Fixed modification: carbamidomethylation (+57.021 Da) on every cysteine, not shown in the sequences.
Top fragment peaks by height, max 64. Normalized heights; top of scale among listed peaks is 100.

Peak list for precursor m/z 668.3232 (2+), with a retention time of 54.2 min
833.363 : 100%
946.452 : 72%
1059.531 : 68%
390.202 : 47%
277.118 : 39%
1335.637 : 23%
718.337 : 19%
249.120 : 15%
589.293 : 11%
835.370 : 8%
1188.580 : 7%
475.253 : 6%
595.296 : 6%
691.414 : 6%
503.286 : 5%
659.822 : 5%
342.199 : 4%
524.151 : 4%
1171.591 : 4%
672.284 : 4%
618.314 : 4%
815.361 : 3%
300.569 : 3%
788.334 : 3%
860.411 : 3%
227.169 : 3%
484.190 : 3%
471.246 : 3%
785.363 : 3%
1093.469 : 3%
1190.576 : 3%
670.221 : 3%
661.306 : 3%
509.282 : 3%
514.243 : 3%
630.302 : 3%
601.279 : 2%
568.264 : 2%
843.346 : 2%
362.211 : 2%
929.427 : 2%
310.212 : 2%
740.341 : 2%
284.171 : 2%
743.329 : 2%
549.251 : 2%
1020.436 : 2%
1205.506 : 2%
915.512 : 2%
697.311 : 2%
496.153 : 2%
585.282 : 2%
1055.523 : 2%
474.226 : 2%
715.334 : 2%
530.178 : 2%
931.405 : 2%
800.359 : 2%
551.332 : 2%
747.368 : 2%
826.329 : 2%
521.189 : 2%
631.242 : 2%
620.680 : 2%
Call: FELIDENEAAGK - 0.99
Modified residues: none | Chemical formula: C58H90N14O22 | Intensity explained: 76% | Cleavages seen: 7 of 11 | Protein: Ferritin (SAMN05444388_109126, A0A1M5S586) | Location: 150-161
Explained peaks:
- 475.25: y5
- 589.29: y6
- 718.34: y7
- 833.36: y8
- 946.45: y9
- 1059.53: y10
- 1188.58: y11
- 277.12: b2
- 390.20: b3
- 503.29: b4
- 618.31: b5
- 929.43: y9-NH3
- 249.12: a2
- 362.21: a3
- 1335.64: p
- 471.25: internal ELID

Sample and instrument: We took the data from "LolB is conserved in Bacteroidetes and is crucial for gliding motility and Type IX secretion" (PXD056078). The specimen is from Flavobacterium johnsoniae. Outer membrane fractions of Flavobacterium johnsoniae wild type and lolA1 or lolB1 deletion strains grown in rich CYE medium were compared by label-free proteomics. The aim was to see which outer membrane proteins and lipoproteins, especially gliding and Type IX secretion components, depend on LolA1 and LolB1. Peptides were generated by digestion with trypsin. The measurements were made on timsTOF Pro.